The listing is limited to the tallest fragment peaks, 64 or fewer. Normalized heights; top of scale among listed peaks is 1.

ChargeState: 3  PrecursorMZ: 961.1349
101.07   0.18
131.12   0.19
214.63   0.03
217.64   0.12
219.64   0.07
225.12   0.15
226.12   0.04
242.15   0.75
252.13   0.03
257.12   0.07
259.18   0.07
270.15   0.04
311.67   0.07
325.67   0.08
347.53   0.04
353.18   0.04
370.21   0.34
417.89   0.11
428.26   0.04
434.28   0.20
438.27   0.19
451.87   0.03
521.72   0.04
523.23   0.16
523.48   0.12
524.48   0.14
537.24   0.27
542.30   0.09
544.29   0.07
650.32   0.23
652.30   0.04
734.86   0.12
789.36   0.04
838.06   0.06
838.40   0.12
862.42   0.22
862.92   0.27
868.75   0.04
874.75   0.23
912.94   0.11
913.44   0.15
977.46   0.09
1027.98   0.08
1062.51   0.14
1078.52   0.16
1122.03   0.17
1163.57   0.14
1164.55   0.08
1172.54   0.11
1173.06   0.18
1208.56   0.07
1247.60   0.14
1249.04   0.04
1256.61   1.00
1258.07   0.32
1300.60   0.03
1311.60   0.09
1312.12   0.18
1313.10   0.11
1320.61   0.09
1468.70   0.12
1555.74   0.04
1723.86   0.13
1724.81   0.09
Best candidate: LQQPATSTTETPASPAHTTPQTQSTSGR
Certainty: very high
PTMs: none
Precursor mass error: -0.7 ppm
Protein match: Cyclic AMP-dependent transcription factor ATF-2 (ATF2, P15336)
Position in protein: 315-342
Taxon: Homo sapiens
Order not shown by the fragments: L1-Q2, P4-A5, P12-A13, P15-A16, T19-R28
Annotated peaks:
- 101.07: immonium Q
- 225.12: b2-NH3
- 226.12: int QP
- 242.15: b2
- 252.13: int PAT-H2O
- 257.12: int QQ
- 270.15: int PAT
- 353.18: b3-NH3
- 370.21: b3
- 734.86: y14++
- 838.06: y25+++
- 838.40: y25+++ M+1
- 862.42: y17++
- 862.92: y17++ M+1
- 912.94: y18++
- 913.44: y18++ M+1
- 977.46: y19++
- 1027.98: y20++
- 1062.51: y10
- 1078.52: y21++
- 1122.03: y22++
- 1163.57: y11
- 1172.54: y23++
- 1247.60: y25-H2O++
- 1256.61: y25++
- 1300.60: y12
- 1311.60: y26-H2O++
- 1312.12: y26-NH3++
- 1320.61: y26++
- 1468.70: y14
- 1555.74: y15
- 1723.86: y17

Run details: Sample organism: Homo sapiens. Experimental condition: material: cultured cells; method: SILAC triplex (light, medium, heavy), Q Exactive HCD DDA; mixed cell types: embryonic stem cells, embryonic stem cell-derived MSC, bone marrow-derived MSC; extract: chromatin-bound protein fraction; fraction: 8. Ions fragmented via HCD.